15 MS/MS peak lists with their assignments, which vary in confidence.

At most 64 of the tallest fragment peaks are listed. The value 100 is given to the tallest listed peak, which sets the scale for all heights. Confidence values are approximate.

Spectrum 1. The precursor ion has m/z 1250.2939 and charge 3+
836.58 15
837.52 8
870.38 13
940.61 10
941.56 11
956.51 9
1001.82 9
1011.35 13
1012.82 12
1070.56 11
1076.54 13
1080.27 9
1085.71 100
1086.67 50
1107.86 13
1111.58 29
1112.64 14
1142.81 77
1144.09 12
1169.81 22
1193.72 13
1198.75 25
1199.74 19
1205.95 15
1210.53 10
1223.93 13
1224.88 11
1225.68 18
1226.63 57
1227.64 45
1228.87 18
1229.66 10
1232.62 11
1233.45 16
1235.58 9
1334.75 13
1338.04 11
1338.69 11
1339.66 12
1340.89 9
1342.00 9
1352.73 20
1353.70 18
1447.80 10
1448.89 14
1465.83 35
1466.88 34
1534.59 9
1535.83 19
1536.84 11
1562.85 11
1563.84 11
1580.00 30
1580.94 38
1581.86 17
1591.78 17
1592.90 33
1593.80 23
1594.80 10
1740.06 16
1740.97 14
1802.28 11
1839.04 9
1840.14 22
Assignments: no ion series assigned
Candidates: no confident match
Neutral mass: 3747.860 Da

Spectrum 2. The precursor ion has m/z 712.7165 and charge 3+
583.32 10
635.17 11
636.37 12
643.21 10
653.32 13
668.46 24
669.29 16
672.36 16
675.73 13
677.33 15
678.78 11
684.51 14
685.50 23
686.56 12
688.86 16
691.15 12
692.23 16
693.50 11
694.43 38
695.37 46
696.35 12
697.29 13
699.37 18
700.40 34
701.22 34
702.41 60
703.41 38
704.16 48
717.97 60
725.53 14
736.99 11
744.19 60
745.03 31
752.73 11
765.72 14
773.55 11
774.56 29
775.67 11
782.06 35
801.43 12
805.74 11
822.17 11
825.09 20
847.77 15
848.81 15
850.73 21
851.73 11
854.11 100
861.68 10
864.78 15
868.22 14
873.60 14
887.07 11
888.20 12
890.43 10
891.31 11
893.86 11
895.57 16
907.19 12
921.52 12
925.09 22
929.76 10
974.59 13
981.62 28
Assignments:
ion	m/z
b6	702.41
y12^2+	717.97
y6	744.19
y6 13C	745.03
y13^2+	774.56
y7	873.60
b16^2+	925.09
y8	974.59
b17^2+	981.62
Candidates:
- TNLFLLFANQTEDDILLR - low, 55%
Neutral mass: 2135.128 Da

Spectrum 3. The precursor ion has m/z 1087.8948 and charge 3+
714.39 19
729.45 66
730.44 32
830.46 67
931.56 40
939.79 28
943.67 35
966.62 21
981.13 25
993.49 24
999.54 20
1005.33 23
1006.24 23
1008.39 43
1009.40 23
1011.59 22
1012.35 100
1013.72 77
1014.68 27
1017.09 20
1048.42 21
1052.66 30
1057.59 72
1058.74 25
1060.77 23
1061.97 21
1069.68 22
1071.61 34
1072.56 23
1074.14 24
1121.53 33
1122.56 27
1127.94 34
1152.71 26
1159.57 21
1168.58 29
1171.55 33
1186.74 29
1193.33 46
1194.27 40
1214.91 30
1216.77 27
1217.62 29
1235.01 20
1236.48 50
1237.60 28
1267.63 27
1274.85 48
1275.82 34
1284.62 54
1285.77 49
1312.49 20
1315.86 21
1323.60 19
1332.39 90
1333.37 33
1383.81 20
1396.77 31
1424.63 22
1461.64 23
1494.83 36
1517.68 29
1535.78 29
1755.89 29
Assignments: no ion series assigned
Candidates: unknown
Neutral mass: 3260.663 Da

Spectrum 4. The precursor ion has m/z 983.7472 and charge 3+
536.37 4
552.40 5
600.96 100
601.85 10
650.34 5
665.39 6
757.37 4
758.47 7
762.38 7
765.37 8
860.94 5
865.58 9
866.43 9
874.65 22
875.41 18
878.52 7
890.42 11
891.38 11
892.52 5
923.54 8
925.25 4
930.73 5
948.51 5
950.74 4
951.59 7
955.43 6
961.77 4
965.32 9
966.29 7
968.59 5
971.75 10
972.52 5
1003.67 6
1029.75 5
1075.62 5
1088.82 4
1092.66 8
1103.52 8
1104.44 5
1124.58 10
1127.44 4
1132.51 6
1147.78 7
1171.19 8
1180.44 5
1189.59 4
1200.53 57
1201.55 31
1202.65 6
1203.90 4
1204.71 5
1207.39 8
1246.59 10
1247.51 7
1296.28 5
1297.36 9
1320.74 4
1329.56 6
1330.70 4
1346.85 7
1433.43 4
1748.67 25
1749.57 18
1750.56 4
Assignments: no ion series assigned
Candidates: unassigned
Neutral mass: 2948.220 Da

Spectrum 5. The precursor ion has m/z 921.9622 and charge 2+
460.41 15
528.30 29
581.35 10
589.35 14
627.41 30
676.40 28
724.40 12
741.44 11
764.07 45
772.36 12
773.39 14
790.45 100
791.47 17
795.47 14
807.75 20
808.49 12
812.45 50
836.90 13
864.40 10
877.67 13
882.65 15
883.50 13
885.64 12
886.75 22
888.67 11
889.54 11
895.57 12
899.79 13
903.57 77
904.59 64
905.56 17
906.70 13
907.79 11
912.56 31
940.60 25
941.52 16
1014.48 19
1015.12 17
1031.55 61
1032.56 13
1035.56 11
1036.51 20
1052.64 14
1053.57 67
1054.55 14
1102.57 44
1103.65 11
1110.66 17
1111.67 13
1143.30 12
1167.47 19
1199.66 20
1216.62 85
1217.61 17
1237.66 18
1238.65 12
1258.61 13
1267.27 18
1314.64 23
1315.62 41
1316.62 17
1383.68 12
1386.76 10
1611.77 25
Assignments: no ion series assigned
Candidates: unknown
Neutral mass: 1841.910 Da

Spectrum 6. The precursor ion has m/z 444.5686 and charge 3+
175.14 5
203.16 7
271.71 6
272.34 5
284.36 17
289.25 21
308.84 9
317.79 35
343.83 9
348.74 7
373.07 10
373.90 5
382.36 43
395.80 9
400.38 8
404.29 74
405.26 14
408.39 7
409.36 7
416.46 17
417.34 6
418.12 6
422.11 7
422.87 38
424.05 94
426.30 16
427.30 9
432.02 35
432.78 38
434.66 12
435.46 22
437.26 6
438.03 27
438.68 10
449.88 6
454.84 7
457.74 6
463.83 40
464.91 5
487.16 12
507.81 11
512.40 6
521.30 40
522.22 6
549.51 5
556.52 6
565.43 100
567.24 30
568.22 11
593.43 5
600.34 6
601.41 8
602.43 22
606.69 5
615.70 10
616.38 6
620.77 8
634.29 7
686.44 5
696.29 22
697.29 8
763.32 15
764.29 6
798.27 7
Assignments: no ion series assigned
Candidates: no peptide assigned
Neutral mass: 1330.684 Da

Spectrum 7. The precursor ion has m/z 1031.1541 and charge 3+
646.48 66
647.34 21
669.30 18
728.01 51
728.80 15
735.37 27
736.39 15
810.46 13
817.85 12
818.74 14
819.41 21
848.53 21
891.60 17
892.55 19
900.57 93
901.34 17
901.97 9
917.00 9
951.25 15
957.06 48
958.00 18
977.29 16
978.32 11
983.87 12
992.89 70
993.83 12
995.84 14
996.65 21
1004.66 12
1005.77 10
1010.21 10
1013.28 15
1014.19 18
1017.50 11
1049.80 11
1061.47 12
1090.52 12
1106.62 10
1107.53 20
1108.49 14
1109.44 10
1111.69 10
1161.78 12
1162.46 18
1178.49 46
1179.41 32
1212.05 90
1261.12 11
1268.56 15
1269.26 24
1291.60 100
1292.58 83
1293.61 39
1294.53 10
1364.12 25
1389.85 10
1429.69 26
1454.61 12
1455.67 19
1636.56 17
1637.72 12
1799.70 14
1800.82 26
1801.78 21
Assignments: no ion series assigned
Candidates: no reliable match
Neutral mass: 3090.440 Da

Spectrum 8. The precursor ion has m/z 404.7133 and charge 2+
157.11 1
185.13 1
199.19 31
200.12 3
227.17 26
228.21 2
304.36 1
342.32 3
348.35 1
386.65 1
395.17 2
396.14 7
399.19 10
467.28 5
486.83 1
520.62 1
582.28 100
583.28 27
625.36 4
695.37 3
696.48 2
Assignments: no ion series assigned
Candidates: none found
Neutral mass: 807.412 Da

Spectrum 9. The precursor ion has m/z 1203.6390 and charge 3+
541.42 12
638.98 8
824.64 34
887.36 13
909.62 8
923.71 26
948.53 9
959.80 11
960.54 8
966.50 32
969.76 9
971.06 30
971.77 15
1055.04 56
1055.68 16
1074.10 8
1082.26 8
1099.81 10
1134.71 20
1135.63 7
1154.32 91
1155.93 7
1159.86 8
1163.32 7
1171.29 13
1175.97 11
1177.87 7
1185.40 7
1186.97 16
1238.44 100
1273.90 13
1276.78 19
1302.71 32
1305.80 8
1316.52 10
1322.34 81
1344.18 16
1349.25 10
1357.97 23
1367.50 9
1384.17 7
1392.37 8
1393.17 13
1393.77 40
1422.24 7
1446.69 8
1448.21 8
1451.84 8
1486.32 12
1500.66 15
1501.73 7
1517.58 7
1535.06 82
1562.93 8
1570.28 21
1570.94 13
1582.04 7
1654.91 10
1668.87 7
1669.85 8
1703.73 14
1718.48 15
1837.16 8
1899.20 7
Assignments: no ion series assigned
Candidates: no peptide assigned
Neutral mass: 3607.895 Da

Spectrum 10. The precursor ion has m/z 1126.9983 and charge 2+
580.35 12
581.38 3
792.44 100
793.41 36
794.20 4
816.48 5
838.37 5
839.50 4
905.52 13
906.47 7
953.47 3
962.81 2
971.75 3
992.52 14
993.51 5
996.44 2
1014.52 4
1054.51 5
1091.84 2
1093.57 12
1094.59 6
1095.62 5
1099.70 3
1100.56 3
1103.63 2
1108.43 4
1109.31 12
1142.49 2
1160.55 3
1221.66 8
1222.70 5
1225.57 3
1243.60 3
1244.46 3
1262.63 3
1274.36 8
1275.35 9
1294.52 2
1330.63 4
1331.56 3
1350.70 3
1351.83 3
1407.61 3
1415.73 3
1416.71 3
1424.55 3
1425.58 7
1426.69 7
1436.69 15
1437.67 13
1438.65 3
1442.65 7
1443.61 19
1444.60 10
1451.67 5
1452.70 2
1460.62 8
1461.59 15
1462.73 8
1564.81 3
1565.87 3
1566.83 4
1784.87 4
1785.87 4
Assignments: no ion series assigned
Candidates: unidentified
Neutral mass: 2251.982 Da

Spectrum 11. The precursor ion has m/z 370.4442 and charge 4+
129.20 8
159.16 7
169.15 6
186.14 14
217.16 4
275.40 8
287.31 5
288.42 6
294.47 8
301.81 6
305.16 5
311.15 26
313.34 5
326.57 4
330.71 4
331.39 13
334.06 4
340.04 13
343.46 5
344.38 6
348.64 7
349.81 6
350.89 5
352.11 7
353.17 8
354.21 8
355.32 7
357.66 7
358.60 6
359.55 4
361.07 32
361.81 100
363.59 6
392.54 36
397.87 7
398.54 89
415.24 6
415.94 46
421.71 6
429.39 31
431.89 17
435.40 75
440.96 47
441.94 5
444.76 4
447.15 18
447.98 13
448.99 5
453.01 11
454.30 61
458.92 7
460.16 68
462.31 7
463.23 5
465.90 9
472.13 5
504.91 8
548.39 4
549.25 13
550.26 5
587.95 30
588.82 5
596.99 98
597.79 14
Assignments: no ion series assigned
Candidates: none found
Neutral mass: 1477.748 Da

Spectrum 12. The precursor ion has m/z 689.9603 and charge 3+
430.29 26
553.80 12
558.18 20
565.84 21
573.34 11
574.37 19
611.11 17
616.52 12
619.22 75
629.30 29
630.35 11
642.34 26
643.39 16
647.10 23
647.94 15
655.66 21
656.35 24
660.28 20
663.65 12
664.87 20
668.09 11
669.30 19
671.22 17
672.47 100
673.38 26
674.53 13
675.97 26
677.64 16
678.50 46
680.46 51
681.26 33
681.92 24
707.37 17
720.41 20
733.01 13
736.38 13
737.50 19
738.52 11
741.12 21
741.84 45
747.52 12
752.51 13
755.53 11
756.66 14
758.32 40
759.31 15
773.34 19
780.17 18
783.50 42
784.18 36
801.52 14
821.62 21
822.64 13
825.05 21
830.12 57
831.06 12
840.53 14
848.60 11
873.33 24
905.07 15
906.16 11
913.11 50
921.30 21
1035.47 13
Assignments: no ion series assigned
Candidates: no confident match
Neutral mass: 2066.859 Da

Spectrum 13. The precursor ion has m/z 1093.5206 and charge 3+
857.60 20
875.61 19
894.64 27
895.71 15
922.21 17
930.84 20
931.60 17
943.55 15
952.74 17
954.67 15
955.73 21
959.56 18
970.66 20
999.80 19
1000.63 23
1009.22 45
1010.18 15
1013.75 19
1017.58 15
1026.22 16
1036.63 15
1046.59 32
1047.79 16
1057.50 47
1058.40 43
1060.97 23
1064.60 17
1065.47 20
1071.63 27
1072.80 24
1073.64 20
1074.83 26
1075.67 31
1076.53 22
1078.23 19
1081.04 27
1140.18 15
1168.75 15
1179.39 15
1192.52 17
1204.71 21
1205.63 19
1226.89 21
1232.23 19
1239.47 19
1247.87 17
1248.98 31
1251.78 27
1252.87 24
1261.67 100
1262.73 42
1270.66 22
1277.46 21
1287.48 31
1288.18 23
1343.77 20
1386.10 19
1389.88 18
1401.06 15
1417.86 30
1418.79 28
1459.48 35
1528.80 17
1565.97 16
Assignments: no ion series assigned
Candidates: no confident match
Neutral mass: 3277.540 Da

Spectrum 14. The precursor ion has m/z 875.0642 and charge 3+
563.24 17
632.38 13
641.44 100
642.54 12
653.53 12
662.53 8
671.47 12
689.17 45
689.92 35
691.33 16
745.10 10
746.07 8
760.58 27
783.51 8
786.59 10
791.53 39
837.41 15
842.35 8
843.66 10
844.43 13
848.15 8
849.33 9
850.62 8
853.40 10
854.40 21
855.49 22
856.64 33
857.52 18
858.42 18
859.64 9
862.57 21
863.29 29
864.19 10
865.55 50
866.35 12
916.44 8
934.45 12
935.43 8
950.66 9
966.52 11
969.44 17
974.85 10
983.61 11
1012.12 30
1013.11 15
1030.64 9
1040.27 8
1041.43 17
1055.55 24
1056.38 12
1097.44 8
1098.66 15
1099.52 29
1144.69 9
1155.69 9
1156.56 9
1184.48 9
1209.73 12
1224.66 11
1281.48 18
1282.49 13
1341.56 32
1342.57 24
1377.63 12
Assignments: no ion series assigned
Candidates: no reliable match
Neutral mass: 2622.171 Da

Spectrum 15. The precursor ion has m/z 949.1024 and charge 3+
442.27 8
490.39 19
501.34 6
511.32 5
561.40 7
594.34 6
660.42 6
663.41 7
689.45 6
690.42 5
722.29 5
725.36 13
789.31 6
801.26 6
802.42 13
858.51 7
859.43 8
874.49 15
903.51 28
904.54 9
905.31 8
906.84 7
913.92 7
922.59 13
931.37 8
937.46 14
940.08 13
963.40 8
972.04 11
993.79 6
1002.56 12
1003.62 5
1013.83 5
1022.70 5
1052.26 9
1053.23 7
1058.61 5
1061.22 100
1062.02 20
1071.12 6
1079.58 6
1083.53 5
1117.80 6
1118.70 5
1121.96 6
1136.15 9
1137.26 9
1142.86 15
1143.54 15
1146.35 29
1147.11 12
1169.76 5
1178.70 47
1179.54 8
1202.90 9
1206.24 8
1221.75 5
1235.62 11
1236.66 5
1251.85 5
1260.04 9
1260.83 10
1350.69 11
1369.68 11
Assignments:
ion	m/z
y4	490.39
y5	561.40
y11^2+	594.34
y6	660.42
b7	722.29
y8	859.43
b9	922.59
b17^2+	937.46
y20^2+	1136.15
b21^2+	1142.86
b22^2+	1178.70
Candidates:
- GSSDPMFSLDQDMSC[Carbamidomethyl]SQIAQVAPFVK - high, 90%
Matched intensity: 21%
Bond coverage: 9 of 25
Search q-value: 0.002
Neutral mass: 2844.285 Da

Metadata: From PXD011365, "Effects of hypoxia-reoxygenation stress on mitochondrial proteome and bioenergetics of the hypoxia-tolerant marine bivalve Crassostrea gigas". The sample analysed here came from Magallana gigas. The study asks how hypoxia-reoxygenation stress changes mitochondrial function and the mitochondrial proteome and phosphoproteome of the hypoxia-tolerant Pacific oyster. Gill mitochondria from oysters exposed to normoxia (control), 24 h hypoxia, or hypoxia followed by 1 h reoxygenation were analysed. Total mitochondrial proteome (n=3 per condition) and phosphoprotein-enriched fractions (n=5 per condition) were measured. The digesting enzyme was trypsin. Fragment tolerance: 0.5 m/z.